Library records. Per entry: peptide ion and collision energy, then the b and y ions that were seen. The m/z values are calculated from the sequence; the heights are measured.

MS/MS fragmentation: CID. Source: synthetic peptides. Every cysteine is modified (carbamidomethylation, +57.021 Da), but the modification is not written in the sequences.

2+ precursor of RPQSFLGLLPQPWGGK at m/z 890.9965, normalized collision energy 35
254.161, 4 b2; 261.156, 35 y3; 382.220, 7 b3; 447.235, 42 y4; 450.259, 11 b8²⁺; 469.252, 15 b4; 498.287, 9 y9²⁺; 506.801, 14 b9²⁺
544.288, 590 y5; 555.327, 9 b10²⁺; 583.340, 2 y11²⁺; 616.320, 35 b5; 619.356, 14 b11²⁺; 656.874, 11 y12²⁺; 672.346, 25 y6; 700.390, 8 y13²⁺
729.404, 73 b6; 760.922, 62 b13²⁺; 764.420, 18 y14²⁺; 769.399, 723 y7; 786.426, 51 b7; 789.433, 61 b14²⁺; 817.944, 51 b15²⁺; 882.483, 777 y8
899.510, 153 b8; 995.567, 64 y9; 1012.594, 1000 b9; 1052.589, 65 y10; 1109.647, 98 b10; 1165.673, 27 y11; 1237.705, 737 b11; 1312.741, 13 y12
1334.758, 8 b12; 1399.773, 20 y13; 1520.837, 88 b13; 1527.832, 9 y14; 1577.859, 34 b14; 1624.885, 14 y15; 1634.880, 26 b15

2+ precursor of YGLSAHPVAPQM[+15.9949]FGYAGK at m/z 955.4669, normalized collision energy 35
275.171, 18 y3; 334.176, 10 b3; 421.208, 5 b4; 438.235, 21 y4; 448.735, 2 b9²⁺; 492.245, 15 b5; 495.256, 43 y5; 497.261, 10 b10²⁺
561.291, 2 b11²⁺; 629.304, 521 b6; 634.808, 6 b12²⁺; 641.318, 14 y12²⁺; 642.325, 40 y6; 708.342, 8 b13²⁺; 709.848, 111 y13²⁺; 726.357, 38 b7
736.853, 33 b14²⁺; 745.366, 21 y14²⁺; 788.882, 70 y15²⁺; 789.360, 70 y7; 818.385, 58 b15²⁺; 825.425, 211 b8; 845.424, 49 y16²⁺; 853.903, 89 b16²⁺
873.935, 37 y17²⁺; 882.414, 71 b17²⁺; 896.462, 371 b9; 917.419, 24 y8; 993.515, 7 b10; 1014.471, 344 y9; 1085.508, 245 y10; 1121.574, 43 b11
1184.577, 52 y11; 1268.609, 36 b12; 1281.630, 1000 y12; 1415.678, 62 b13; 1418.688, 87 y13; 1472.699, 21 b14; 1489.726, 10 y14; 1576.758, 4 y15
1635.762, 51 b15; 1689.842, 1 y16; 1706.800, 43 b16; 1746.863, 1 y17; 1763.821, 9 b17

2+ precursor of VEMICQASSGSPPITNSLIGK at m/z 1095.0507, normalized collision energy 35
317.218, 12 y3; 360.159, 16 b3; 430.302, 9 y4; 473.243, 11 b4; 517.334, 29 y5; 520.311, 4 y10²⁺; 592.338, 4 y12²⁺; 631.377, 38 y6
633.273, 15 b5; 679.370, 2 y14²⁺; 732.425, 157 y7; 761.332, 24 b6; 832.369, 82 b7; 845.509, 7 y8; 858.933, 51 y17²⁺; 915.475, 24 y18²⁺
919.401, 60 b8; 942.562, 40 y9; 980.995, 14 y19²⁺; 1006.433, 64 b9; 1039.615, 1000 y10; 1045.516, 31 y20²⁺; 1063.455, 65 b10; 1126.647, 113 y11
1150.487, 292 b11; 1183.668, 186 y12; 1247.539, 7 b12; 1270.700, 144 y13; 1344.592, 2 b13; 1357.732, 161 y14; 1428.769, 66 y15; 1457.676, 60 b14
1556.828, 20 y16; 1558.724, 21 b15; 1672.767, 15 b16; 1716.859, 24 y17; 1759.799, 6 b17; 1829.943, 2 y18; 1872.883, 23 b18; 1985.967, 66 b19

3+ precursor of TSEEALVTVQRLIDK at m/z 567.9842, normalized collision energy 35
188.116, 1 y3²⁺; 189.087, 44 b2; 262.140, 5 y2; 318.130, 5 b3; 375.224, 2 y3; 386.737, 3 y6²⁺; 436.272, 7 y7²⁺; 447.172, 15 b4
486.795, 40 y8²⁺; 488.308, 4 y4; 518.209, 11 b5; 536.330, 56 y9²⁺; 592.872, 74 y10²⁺; 607.822, 4 b11²⁺; 628.390, 89 y11²⁺; 631.293, 4 b6
644.409, 1 y5; 664.364, 2 b12²⁺; 692.912, 158 y12²⁺; 720.906, 5 b13²⁺; 730.362, 2 b7; 757.433, 1000 y13²⁺; 772.468, 1 y6; 778.420, 3 b14²⁺
800.949, 190 y14²⁺; 831.409, 1 b8; 871.536, 1 y7; 930.478, 1 b9; 972.584, 2 y8; 1071.652, 1 y9; 1214.638, 1 b11; 1255.773, 1 y11

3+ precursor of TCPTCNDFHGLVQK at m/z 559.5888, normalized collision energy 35
187.624, 8 y3²⁺; 244.166, 21 y4²⁺; 262.086, 1000 b2; 272.676, 7 y5²⁺; 275.171, 17 y2; 341.206, 33 y6²⁺; 359.138, 20 b3; 374.240, 19 y3
414.740, 119 y7²⁺; 460.186, 17 b4; 487.324, 41 y4; 529.275, 36 y9²⁺; 544.345, 84 y5; 609.290, 51 y10²⁺; 620.217, 8 b5; 652.263, 11 b11²⁺
659.814, 48 y11²⁺; 681.404, 27 y6; 701.798, 26 b12²⁺; 708.340, 155 y12²⁺; 734.260, 6 b6; 765.827, 17 b13²⁺; 788.356, 34 y13²⁺; 828.473, 37 y7
849.287, 51 b7; 943.500, 11 y8; 996.355, 4 b8; 1057.542, 8 y9; 1133.414, 1 b9; 1190.435, 1 b10; 1217.573, 4 y10; 1318.621, 1 y11

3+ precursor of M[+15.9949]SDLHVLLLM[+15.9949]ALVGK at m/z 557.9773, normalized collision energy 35
204.134, 125 y2; 235.075, 21 b2; 244.166, 5 y5²⁺; 300.626, 22 b5²⁺; 303.203, 141 y3; 317.683, 49 y6²⁺; 350.102, 142 b3; 350.160, 142 b6²⁺
374.225, 211 y7²⁺; 406.702, 157 b7²⁺; 416.287, 96 y4; 430.767, 155 y8²⁺; 463.186, 227 b4; 463.244, 227 b8²⁺; 487.309, 259 y9²⁺; 487.324, 259 y5
519.786, 178 b9²⁺; 536.844, 1000 y10²⁺; 593.304, 135 b10²⁺; 600.245, 70 b5; 605.373, 14 y11²⁺; 628.823, 230 b11²⁺; 634.359, 377 y6; 661.915, 61 y12²⁺
685.365, 172 b12²⁺; 699.313, 76 b6; 719.429, 101 y13²⁺; 734.899, 183 b13²⁺; 747.443, 300 y7; 762.945, 120 y14²⁺; 763.409, 120 b14²⁺; 812.397, 115 b7
860.527, 197 y8; 925.481, 149 b8; 973.611, 73 y9; 1038.565, 38 b9; 1072.680, 13 y10; 1185.601, 6 b10; 1209.739, 1 y11; 1256.638, 2 b11
1322.823, 1 y12; 1369.722, 2 b12

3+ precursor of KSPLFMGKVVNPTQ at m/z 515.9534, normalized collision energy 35
147.076, 14 y1; 157.097, 1 b3²⁺; 213.639, 1 b4²⁺; 216.134, 5 b2; 248.124, 5 y2; 287.173, 1 b5²⁺; 313.187, 2 b3; 345.177, 80 y3
352.694, 4 b6²⁺; 381.204, 2 b7²⁺; 393.229, 2 y7²⁺; 426.271, 5 b4; 445.252, 7 b8²⁺; 459.220, 98 y4; 487.260, 5 y9²⁺; 494.786, 13 b9²⁺
544.320, 259 b10²⁺; 558.288, 3 y5; 573.340, 13 b5; 601.342, 159 b11²⁺; 617.337, 1 y11²⁺; 649.868, 17 b12²⁺; 657.357, 42 y6; 700.392, 1000 b13²⁺
704.380, 9 b6; 709.379, 9 y13²⁺; 761.401, 3 b7; 785.452, 1 y7; 842.473, 3 y8; 889.496, 1 b8; 973.514, 1 y9; 988.565, 1 b9
1087.633, 1 b10

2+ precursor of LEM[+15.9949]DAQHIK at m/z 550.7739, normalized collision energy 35
243.134, 287 b2; 260.197, 182 y2; 263.161, 69 y4²⁺; 356.193, 43 y6²⁺; 390.169, 161 b3; 397.256, 482 y3; 421.179, 209 b7²⁺; 429.711, 1000 y7²⁺
477.721, 180 b8²⁺; 494.232, 417 y8²⁺; 505.196, 452 b4; 525.314, 366 y4; 576.233, 107 b5; 596.352, 343 y5; 704.292, 180 b6; 711.378, 412 y6
841.351, 320 b7; 858.414, 827 y7; 954.435, 505 b8; 987.456, 29 y8

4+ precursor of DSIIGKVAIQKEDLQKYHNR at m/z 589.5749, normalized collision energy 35
175.119, 9 y1; 203.066, 12 b2; 213.614, 3 y3²⁺; 289.162, 17 y2; 295.146, 19 y4²⁺; 316.150, 43 b3; 320.179, 1 y7³⁺; 357.213, 2 b7²⁺
359.193, 19 y5²⁺; 385.236, 4 b11³⁺; 392.732, 3 b8²⁺; 401.535, 8 y9³⁺; 423.222, 4 y6²⁺; 426.221, 58 y3; 428.250, 2 b12³⁺; 429.234, 17 b4
444.234, 14 y10³⁺; 449.274, 3 b9²⁺; 466.593, 4 b13³⁺; 479.764, 163 y7²⁺; 486.256, 13 b5; 504.287, 7 b14³⁺; 513.303, 9 b10²⁺; 524.615, 31 y12³⁺
537.278, 47 y8²⁺; 546.974, 16 b15³⁺; 548.294, 24 y13³⁺; 577.351, 19 b11²⁺; 581.316, 123 y14³⁺; 601.799, 47 y9²⁺; 614.351, 14 b6; 624.015, 66 y15³⁺
641.872, 9 b12²⁺; 643.022, 608 y16³⁺; 644.026, 180 b17³⁺; 665.847, 151 y10²⁺; 680.716, 1000 y17³⁺; 689.713, 29 b18³⁺; 699.385, 96 b13²⁺; 713.419, 25 b7
717.379, 45 y5; 718.411, 251 y18³⁺; 727.727, 22 b19³⁺; 729.876, 61 y11²⁺; 747.422, 15 y19³⁺; 755.927, 10 b14²⁺; 784.456, 29 b8; 786.418, 52 y12²⁺
819.957, 27 b15²⁺; 821.937, 97 y13²⁺; 845.438, 6 y6; 871.471, 85 y14²⁺; 884.004, 29 b16²⁺; 897.540, 12 b9; 935.518, 4 y15²⁺; 958.522, 5 y7
964.029, 29 y16²⁺; 965.536, 7 b17²⁺; 1020.571, 1 y17²⁺; 1025.599, 10 b10; 1034.065, 1 b18²⁺; 1073.549, 3 y8; 1153.694, 2 b11; 1202.591, 1 y9
1397.763, 1 b13; 1510.848, 1 b14

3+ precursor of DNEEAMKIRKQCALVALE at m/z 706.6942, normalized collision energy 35
230.077, 23 b2; 261.145, 68 y2; 332.182, 23 y3; 359.120, 26 b3; 409.671, 3 b7²⁺; 431.250, 20 y4; 466.213, 3 b8²⁺; 488.162, 19 b4
516.281, 8 y9²⁺; 544.264, 20 b9²⁺; 544.334, 20 y5; 559.199, 33 b5; 594.332, 20 y10²⁺; 608.311, 40 b10²⁺; 615.371, 83 y6; 650.874, 61 y11²⁺
672.340, 37 b11²⁺; 690.240, 53 b6; 714.921, 13 y12²⁺; 752.356, 13 b12²⁺; 775.402, 9 y7; 780.442, 29 y13²⁺; 787.874, 37 b13²⁺; 815.960, 62 y14²⁺
818.335, 22 b7; 844.416, 172 b14²⁺; 880.482, 128 y15²⁺; 893.951, 531 b15²⁺; 903.460, 8 y8; 929.469, 1000 b16²⁺; 945.003, 45 y16²⁺; 986.011, 952 b17²⁺
1002.024, 7 y17²⁺; 1031.555, 1 y9; 1087.520, 6 b9; 1187.656, 2 y10; 1215.615, 1 b10; 1300.741, 2 y11; 1343.674, 1 b11; 1428.836, 1 y12

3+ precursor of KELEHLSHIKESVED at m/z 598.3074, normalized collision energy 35
186.118, 1 b3²⁺; 258.145, 23 b2; 263.087, 53 y2; 319.169, 33 b5²⁺; 362.156, 39 y3; 371.229, 21 b3; 375.711, 33 b6²⁺; 410.208, 46 y7²⁺
419.227, 39 b7²⁺; 449.188, 25 y4; 478.738, 143 y8²⁺; 487.756, 111 b8²⁺; 500.271, 73 b4; 522.254, 257 y9²⁺; 578.230, 24 y5; 578.796, 131 y10²⁺
608.346, 39 b10²⁺; 637.330, 156 b5; 647.325, 162 y11²⁺; 672.867, 66 b11²⁺; 706.325, 208 y6; 711.847, 50 y12²⁺; 716.383, 121 b12²⁺; 750.414, 116 b6
765.917, 416 b13²⁺; 768.389, 441 y13²⁺; 819.409, 165 y7; 830.439, 365 b14²⁺; 832.910, 1000 y14²⁺; 837.446, 96 b7; 956.468, 72 y8; 974.505, 32 b8
1043.500, 78 y9; 1087.589, 60 b9; 1156.584, 9 y10; 1215.684, 2 b10; 1293.643, 2 y11; 1422.686, 1 y12

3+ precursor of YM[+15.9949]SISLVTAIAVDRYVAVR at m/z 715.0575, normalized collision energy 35
274.187, 12 y2; 304.182, 4 y5²⁺; 311.106, 55 b2; 345.224, 2 y3; 382.232, 17 y6²⁺; 398.138, 16 b3; 439.746, 9 y7²⁺; 444.293, 6 y4
489.280, 6 y8²⁺; 511.222, 13 b4; 524.799, 14 y9²⁺; 581.341, 13 y10²⁺; 598.254, 15 b5; 607.356, 9 y5; 616.859, 21 y11²⁺; 667.383, 60 y12²⁺
716.917, 1 y13²⁺; 763.457, 20 y6; 773.459, 38 y14²⁺; 810.407, 18 b7; 816.975, 303 y15²⁺; 873.517, 140 y16²⁺; 878.484, 20 y7; 899.974, 9 b16²⁺
911.454, 12 b8; 917.033, 1000 y17²⁺; 935.493, 43 b17²⁺; 977.553, 7 y8; 982.491, 11 b9; 990.551, 50 y18²⁺; 1048.590, 3 y9; 1095.575, 3 b10
1161.674, 2 y10; 1166.613, 2 b11; 1265.681, 1 b12; 1380.708, 2 b13

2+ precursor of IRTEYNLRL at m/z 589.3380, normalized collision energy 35
258.169, 3 y4²⁺; 270.192, 24 b2; 288.203, 9 y2; 371.240, 10 b3; 389.198, 3 b6²⁺; 401.287, 11 y3; 445.740, 11 b7²⁺; 500.283, 60 b4
515.330, 24 y4; 523.791, 122 b8²⁺; 532.796, 1000 y8²⁺; 663.346, 15 b5; 678.393, 63 y5; 777.389, 45 b6; 807.436, 18 y6; 890.473, 40 b7
908.484, 87 y7; 1064.585, 1 y8